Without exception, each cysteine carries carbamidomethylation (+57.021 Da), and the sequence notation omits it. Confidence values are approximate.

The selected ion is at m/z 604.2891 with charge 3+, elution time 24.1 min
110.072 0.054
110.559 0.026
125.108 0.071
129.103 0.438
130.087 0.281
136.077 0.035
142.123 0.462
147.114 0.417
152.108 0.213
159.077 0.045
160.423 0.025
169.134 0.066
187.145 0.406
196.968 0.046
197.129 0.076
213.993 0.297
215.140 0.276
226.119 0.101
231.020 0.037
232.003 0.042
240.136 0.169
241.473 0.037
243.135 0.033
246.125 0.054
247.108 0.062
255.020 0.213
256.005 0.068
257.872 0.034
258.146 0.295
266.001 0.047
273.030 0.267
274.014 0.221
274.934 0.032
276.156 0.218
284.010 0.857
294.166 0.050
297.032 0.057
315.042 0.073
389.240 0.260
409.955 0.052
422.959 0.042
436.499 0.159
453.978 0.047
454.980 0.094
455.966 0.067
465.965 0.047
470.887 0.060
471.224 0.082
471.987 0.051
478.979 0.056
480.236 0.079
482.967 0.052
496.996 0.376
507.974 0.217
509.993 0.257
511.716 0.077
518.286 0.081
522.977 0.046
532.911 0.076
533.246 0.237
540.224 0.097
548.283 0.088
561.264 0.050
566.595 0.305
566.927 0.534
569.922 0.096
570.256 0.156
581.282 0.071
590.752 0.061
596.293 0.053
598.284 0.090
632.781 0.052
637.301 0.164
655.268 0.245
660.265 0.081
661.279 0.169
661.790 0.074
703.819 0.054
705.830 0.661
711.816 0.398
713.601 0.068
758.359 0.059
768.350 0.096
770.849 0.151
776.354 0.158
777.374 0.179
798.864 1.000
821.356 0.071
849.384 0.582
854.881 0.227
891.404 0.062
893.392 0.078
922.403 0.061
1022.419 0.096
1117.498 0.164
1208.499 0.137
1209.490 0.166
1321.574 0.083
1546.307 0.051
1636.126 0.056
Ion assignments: {"imm(H)": 110.072, "y(1)-H2O+": 129.103, "y(1)-NH3+": 130.087, "y(1)+": 147.114, "a(2)+": 187.145, "b(2)-H2O+": 197.129, "b(2)+": 215.140, "y(2)-H2O+": 258.146, "y(2)+": 276.156, "y(3)+": 389.240, "internal GEHR": 480.236, "y(4)+": 518.286, "y(13)+++": 532.911, "y(14)+++": 566.595, "y(14)+++ isotope": 566.927, "p-H2O+++": 598.284, "y(10)++": 637.301, "y(11)++": 705.830, "b(12)++": 711.816, "y(6)-H2O+": 758.359, "b(13)++": 768.350, "y(13)++": 798.864, "y(14)++": 849.384, "y(7)+": 891.404, "y(9)+": 1117.498}
Assignment: LTGEHRPEDEEELEK, secure
PTMs: none | Elemental formula: C75H119N21O31 | Theoretical neutral mass: 1809.8381 Da | Error: +4.1 ppm | Cleavages seen: 10 of 14 | Source protein: Metaxin-1 (MTX1, Q13505) | Location: 303-317 | Taxon: Homo sapiens | Measured neutral mass: 1809.845 Da | Residues the ladder does not order: G3-E4, P7-E8, D9-E11

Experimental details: The sample analysed here came from Homo sapiens. The fragmentation method was HCD.